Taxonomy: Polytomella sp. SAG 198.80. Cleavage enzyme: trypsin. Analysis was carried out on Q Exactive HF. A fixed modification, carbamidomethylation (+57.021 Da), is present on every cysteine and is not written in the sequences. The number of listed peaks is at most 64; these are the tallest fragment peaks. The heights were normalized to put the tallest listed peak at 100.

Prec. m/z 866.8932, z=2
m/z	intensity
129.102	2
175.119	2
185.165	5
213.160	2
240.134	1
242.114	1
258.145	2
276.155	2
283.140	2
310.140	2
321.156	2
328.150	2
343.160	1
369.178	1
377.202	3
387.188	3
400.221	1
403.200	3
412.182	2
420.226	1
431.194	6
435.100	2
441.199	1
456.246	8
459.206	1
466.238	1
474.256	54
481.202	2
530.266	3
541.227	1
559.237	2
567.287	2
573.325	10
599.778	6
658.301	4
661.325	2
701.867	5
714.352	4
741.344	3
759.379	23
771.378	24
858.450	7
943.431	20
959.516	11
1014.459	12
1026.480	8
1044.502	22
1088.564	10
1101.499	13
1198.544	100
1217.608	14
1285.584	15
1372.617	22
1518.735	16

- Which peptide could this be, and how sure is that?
  1. TASTSSPSAGDGFTSFGR (0.99)

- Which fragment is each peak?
  y1 175.119
b3-H2O 242.114
b4-H2O 343.160
y4 466.238
y5 567.287
y12++ 599.778
y6 714.352
y7 771.378
y9 943.431
y10 1014.459
y11 1101.499
y12 1198.544
y13 1285.584
y14 1372.617

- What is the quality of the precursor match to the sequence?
  The error is +1.1 ppm relative to the theoretical m/z of 866.8923.

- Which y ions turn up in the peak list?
  y1, y4, y5, y6, y7, y9, y10, y11, y12, y13 and y14.